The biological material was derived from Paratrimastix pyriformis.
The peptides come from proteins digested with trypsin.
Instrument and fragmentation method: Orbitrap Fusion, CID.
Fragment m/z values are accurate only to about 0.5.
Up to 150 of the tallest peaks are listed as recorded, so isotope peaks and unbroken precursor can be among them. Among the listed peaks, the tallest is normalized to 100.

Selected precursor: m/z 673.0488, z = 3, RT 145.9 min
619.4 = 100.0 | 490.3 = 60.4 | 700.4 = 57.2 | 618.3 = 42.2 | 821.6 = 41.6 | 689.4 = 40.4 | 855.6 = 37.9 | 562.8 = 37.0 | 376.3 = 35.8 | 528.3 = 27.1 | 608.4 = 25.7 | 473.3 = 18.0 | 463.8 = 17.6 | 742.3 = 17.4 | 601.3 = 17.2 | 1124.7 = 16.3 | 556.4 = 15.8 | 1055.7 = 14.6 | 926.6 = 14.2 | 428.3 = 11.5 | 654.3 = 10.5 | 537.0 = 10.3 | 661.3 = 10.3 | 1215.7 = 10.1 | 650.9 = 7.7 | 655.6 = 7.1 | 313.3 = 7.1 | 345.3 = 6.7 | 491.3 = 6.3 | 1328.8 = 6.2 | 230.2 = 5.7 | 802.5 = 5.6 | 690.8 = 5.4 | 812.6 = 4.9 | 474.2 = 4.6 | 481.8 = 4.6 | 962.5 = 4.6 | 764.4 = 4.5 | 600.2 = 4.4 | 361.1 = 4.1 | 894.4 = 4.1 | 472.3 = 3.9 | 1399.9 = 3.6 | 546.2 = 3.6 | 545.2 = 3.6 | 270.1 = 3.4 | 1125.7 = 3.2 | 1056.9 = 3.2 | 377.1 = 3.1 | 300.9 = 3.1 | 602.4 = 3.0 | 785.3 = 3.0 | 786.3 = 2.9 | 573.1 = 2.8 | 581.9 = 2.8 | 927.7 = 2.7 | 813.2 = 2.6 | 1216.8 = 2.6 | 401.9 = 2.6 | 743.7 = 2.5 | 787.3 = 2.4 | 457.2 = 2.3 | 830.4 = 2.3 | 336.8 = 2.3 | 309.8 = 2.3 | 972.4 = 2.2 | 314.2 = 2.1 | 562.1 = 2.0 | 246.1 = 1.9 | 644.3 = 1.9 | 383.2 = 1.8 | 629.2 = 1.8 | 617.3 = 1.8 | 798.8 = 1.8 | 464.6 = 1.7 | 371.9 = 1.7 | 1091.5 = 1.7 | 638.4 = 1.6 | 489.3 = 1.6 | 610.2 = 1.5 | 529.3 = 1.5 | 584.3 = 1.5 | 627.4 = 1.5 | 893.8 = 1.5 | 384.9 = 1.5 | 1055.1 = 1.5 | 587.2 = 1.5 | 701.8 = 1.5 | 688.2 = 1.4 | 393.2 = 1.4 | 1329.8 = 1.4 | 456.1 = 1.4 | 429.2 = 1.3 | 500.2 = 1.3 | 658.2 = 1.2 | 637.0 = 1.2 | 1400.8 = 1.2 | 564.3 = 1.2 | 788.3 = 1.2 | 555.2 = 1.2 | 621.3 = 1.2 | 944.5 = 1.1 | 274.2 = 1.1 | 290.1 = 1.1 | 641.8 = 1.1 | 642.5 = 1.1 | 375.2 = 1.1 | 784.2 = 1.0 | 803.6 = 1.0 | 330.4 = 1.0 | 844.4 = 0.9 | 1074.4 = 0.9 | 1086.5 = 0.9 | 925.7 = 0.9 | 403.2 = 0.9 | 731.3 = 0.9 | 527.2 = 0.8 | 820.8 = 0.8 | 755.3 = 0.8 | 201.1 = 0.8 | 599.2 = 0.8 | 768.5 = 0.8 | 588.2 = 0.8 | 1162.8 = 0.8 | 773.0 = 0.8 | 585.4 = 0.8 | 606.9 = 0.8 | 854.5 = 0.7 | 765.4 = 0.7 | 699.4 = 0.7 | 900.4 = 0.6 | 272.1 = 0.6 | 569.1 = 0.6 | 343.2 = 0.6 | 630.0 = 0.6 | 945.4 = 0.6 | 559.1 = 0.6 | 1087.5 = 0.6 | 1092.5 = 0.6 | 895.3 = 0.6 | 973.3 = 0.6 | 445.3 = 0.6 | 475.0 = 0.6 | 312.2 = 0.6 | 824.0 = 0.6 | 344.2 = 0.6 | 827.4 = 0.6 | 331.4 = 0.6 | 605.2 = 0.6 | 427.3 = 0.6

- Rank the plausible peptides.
  - (+229.16)-NIVWIAEC(+57.02)IAQNK(+229.16), probability 0.99

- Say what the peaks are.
  376.3: y1, 490.3: y2, 618.3: y3, 309.8: y3^2+, 689.4: y4, 345.3: y4^2+, 802.5: y5, 401.9: y5^2+, 962.5: y6, 481.8: y6^2+, 581.9: y8^2+, 457.2: b2, 556.4: b3, 742.3: b4, 855.6: b5, 428.3: b5^2+, 926.6: b6, 463.8: b6^2+, 1055.7: b7, 1215.7: b8, 608.4: b8^2+, 1328.8: b9, 1399.9: b10, 700.4: b10^2+, 821.6: b12^2+, 472.3: y2-H2O, 601.3: y3-NH3, 812.6: b12-H2O^2+, 473.3: y2-NH3 or y6-NH3^2+, 528.3: b7^2+ or a3, 377.1: y1 isotope, 491.3: y2 isotope, 602.4: y3-NH3 isotope, 803.6: y5 isotope, 927.7: b6 isotope, 1056.9: b7 isotope, 1216.8: b8 isotope, 1329.8: b9 isotope, 1400.8: b10 isotope